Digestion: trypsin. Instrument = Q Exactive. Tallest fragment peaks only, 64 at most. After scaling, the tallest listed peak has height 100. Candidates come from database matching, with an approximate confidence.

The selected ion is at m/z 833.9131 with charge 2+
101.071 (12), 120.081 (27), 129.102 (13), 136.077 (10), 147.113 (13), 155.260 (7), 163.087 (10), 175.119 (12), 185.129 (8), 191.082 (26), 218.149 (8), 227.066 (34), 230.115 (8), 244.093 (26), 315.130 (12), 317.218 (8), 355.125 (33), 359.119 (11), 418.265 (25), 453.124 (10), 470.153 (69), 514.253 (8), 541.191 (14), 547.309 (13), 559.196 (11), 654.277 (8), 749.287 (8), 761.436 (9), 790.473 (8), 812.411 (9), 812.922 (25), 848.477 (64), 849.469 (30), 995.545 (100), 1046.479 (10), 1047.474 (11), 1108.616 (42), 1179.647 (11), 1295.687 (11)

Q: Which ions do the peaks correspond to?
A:
101.071 → imm Q
120.081 → imm F
129.102 → y1-H2O+
147.113 → y1+
185.129 → AL internal
218.149 → y2+
227.066 → b2-H2O+
244.093 → DQ internal
315.130 → QDA internal
317.218 → y3+
355.125 → b3-H2O+
359.119 → DQD internal
418.265 → y4+
470.153 → b4-H2O+
541.191 → b5-H2O+
547.309 → y5+
559.196 → b5+
654.277 → b6-H2O+
761.436 → y7+
848.477 → y8+
995.545 → y9+
1108.616 → y10+
1179.647 → y11+

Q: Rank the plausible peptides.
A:
  EDQDALFSTIETVAK (almost certain)